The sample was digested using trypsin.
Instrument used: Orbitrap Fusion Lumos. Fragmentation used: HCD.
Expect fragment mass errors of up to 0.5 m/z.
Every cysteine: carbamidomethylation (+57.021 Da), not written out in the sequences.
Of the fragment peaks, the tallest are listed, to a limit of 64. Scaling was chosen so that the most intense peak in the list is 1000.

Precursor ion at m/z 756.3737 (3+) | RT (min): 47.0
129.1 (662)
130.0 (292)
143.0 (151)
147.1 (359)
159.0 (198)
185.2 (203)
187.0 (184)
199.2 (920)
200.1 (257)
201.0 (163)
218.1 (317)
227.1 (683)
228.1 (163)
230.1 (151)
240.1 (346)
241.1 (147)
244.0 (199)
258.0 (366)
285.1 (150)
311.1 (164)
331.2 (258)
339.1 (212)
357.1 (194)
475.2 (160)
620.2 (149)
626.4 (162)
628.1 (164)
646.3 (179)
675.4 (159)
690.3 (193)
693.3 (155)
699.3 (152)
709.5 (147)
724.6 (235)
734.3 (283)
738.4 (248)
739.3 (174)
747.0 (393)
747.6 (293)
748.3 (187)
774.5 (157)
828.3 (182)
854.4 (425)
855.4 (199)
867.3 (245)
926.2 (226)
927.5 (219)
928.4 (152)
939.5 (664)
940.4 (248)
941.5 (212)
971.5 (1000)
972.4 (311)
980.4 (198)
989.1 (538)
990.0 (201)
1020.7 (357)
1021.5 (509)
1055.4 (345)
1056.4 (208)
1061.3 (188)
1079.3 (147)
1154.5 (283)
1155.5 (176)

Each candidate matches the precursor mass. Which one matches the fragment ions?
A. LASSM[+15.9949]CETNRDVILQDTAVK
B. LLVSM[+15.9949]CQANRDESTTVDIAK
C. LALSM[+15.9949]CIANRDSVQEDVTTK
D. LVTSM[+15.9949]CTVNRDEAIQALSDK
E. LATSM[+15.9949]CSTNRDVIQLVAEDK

(B)

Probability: 0.99
Labelled peaks: y(1)-H2O at 129.1, y(1) at 147.1, a(2) at 199.2, y(2) at 218.1, b(2) at 227.1, y(3) at 331.2, y(6) at 646.3, y(14)++ at 774.5, y(15)++ at 854.4, y(17)++ at 971.5, y(18)++ at 1020.7